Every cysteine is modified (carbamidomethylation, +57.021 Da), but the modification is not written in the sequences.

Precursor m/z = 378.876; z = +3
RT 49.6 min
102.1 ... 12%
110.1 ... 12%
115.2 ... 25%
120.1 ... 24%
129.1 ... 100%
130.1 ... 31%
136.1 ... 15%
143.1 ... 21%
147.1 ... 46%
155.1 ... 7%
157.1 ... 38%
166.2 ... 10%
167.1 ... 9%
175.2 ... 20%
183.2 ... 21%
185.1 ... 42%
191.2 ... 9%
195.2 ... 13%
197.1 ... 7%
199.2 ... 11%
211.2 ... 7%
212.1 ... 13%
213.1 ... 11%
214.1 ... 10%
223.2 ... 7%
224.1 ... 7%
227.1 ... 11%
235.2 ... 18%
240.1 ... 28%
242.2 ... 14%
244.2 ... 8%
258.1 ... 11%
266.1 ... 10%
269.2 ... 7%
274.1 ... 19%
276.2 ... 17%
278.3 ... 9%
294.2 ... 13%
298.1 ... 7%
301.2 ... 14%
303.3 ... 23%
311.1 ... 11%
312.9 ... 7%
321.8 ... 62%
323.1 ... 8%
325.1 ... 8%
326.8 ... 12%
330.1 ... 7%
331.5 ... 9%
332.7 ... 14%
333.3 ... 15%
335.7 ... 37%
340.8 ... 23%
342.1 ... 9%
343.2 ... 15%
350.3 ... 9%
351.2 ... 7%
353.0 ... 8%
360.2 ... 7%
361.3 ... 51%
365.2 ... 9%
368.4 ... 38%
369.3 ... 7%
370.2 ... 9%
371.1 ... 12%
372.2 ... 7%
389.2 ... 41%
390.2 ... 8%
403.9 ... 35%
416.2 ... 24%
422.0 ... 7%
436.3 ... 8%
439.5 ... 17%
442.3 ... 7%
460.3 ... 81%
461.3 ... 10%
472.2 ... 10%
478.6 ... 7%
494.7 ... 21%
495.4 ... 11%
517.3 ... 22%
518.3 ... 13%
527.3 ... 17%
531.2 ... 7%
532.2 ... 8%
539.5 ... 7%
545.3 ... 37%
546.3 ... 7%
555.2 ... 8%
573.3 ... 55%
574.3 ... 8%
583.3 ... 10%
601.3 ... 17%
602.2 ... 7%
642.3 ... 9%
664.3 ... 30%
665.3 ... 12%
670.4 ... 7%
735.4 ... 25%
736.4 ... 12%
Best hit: EQAAAFKLEK, 0.99
Formula: C51H83N13O16; Bonds covered: 8 of 9; Protein: ATP-dependent RNA helicase DHX29 (Dhx29, Q6PGC1); Residues: 274-283; Neutral mass: 1133.606 Da
Assignments: y(1)-H2O 129.1, y(1) 147.1, y(3) 389.2, y(6)++ 368.4, y(7)++ 403.9, y(5) 664.3, y(6) 735.4, immonium F 120.1, y(4) 517.3, y(8)++ 439.5, y(2) 276.2, y(5)++ 332.7, y(5) 13C 665.3, y(6) 13C 736.4, a(1) 102.1, b(3)-H2O 311.1, b(2) or y(2)-H2O 258.1, y(3) 13C 390.2

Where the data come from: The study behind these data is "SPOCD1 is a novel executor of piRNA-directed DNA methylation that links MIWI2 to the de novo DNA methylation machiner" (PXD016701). Source organism: Mus musculus. Conditions of this sample: material: foetal testis; time: embryonic day 16.5; genotype: wild type; treatment: benzonase; extract: anti-HA immunoprecipitation. Protease for the digest: trypsin. Peptides were fragmented with HCD and the spectra were recorded on Orbitrap Fusion Lumos. Fragments were measured at unit resolution, so match them within 0.5 m/z.